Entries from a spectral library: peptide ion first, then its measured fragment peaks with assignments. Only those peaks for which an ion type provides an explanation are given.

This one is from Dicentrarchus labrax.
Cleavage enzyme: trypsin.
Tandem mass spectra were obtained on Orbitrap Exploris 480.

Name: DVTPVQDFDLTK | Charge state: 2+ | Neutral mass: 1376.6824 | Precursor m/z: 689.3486
m/z,height,Ion
120.081,4,imm(F)
129.102,8,y1-H2O
130.086,5,y1-NH3
147.113,14,y1
169.134,41,PV-CO internal
171.114,7,TP-CO internal
181.097,3,TP-H2O internal
183.113,4,VT-H2O internal
187.108,100,a2
197.128,22,PV internal
199.108,5,TP internal
201.125,3,VT internal
215.103,78,b2
230.151,3,y2-H2O
248.161,11,y2
280.165,3,VTP-H2O internal
298.139,3,b3-H2O
298.177,5,VTP internal
316.150,20,b3
325.186,10,PVQ internal
343.160,3,VQD internal
361.246,12,y3
378.130,4,DFD internal
440.213,11,PVQD internal
476.275,7,y4
506.187,4,QDFD internal
523.267,4,y9-NH3++
531.778,58,y9++
573.294,9,y10-H2O++
582.303,21,y10++
587.284,4,PVQDF internal
623.342,14,y5
702.307,14,PVQDFD internal
738.368,22,y6
848.425,7,y7-H2O
849.402,20,y7-NH3
866.425,42,y7
965.496,26,y8
1044.535,3,y9-H2O
1062.546,84,y9
1163.602,13,y10
END
Confidence: secure